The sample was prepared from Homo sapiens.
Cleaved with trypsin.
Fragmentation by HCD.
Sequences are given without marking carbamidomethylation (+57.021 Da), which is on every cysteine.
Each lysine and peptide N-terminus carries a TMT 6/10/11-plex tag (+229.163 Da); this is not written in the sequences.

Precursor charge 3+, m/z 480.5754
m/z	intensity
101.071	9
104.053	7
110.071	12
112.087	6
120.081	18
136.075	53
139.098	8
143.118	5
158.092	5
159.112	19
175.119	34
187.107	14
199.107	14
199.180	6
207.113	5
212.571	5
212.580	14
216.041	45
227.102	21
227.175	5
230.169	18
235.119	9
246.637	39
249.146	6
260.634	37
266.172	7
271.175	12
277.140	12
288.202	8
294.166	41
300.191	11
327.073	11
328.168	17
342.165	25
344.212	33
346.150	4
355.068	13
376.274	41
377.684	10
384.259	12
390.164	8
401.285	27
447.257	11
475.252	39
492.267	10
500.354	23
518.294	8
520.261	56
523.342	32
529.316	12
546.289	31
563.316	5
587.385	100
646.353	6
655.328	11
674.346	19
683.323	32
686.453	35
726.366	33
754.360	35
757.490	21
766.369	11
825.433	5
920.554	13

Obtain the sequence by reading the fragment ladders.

With m/z 480.5754 and charge 3+, the precursor has a neutral mass of 1438.704 Da.

y-ion ladder, read starting at the C-terminus, from H2O plus a proton (19.018):
y1 376.274: +357.256 = K(+229.16)
y2 523.342: +147.068 = F
y3 766.369: +243.027 = Y(+79.97)
What remains between the final y ion and the whole peptide (MH+)? 673.34 = residues left unassigned

b ladder, read from the N-terminal end, beginning with a proton (1.007):
b1 344.212: +343.205 = N with the terminal +229.16
b2 475.252: +131.040 = M
b3 546.289: +71.037 = A
b4 674.346: +128.057 = Q
From the last b ion to the whole peptide (MH+ - H2O): 747.36 = residues left unassigned

Peptide matched to the spectrum: NMAQY[Phospho]FK, computed mass 1438.709 Da.

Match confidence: 0.99
Annotation: {"101.071": "imm Q", "104.053": "imm M", "120.081": "imm F", "136.075": "imm Y", "216.041": "imm Y(ph)", "230.169": "cleaved tag", "344.212": "b1", "376.274": "y1", "447.257": "a2", "475.252": "b2", "518.294": "a3", "523.342": "y2", "546.289": "b3", "646.353": "a4", "674.346": "b4", "766.369": "y3"}